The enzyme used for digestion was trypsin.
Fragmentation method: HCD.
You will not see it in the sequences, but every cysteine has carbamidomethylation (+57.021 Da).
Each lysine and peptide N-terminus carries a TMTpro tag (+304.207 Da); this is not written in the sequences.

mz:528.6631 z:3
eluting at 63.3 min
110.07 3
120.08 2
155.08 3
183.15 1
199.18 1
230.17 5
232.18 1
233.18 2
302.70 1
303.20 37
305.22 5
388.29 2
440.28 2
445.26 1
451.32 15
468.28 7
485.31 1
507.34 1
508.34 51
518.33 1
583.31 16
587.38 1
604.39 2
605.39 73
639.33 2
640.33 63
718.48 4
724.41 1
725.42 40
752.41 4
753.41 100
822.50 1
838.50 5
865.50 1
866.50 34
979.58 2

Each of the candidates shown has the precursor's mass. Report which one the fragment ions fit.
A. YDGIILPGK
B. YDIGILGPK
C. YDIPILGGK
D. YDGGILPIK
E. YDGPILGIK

A; YDGIILPGK.

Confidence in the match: 0.99
Peaks accounted for: 451.32 = y(1), 508.34 = y(2), 605.39 = y(3), 303.20 = y(3)²⁺, 718.48 = y(4), 468.28 = b(1), 583.31 = b(2), 640.33 = b(3), 753.41 = b(4), 866.50 = b(5), 979.58 = b(6), 587.38 = y(3)-H2O, 440.28 = a(1), 725.42 = a(4), 838.50 = a(5), 155.08 = int(PG), 305.22 = tag ion